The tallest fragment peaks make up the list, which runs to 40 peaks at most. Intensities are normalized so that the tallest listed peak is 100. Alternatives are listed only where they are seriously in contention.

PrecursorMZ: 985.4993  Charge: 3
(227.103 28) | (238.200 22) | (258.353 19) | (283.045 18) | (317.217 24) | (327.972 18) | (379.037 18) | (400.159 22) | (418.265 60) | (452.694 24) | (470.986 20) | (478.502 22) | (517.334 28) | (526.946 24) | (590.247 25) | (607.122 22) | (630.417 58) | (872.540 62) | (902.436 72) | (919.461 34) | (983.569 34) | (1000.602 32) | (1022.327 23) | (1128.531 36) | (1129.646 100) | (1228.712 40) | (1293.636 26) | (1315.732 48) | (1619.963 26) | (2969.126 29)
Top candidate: QTAPIHAEAPEFTDMSVEQEILVTGIK (fairly high)
Mods: none; Molecular formula: C130H208N32O44S; Theoretical neutral mass: 2953.4743 Da; Intensity explained: 67%
Fragment annotation:
- 317.217: y3
- 418.265: y4
- 517.334: y5
- 630.417: y6
- 872.540: y8
- 1000.602: y9
- 1129.646: y10
- 1228.712: y11
- 1315.732: y12
- 919.461: b9
- 983.569: y9-NH3
- 902.436: b9-NH3
- 1128.531: b11-NH3
- 227.103: PE internal
- 590.247: PEFTD internal

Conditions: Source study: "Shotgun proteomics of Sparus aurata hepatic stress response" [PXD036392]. The specimen is from Sparus aurata. The sample: material: liver; trial: overcrowding; time: 54 days. The peptides result from digestion with trypsin. Acquired on Q Exactive.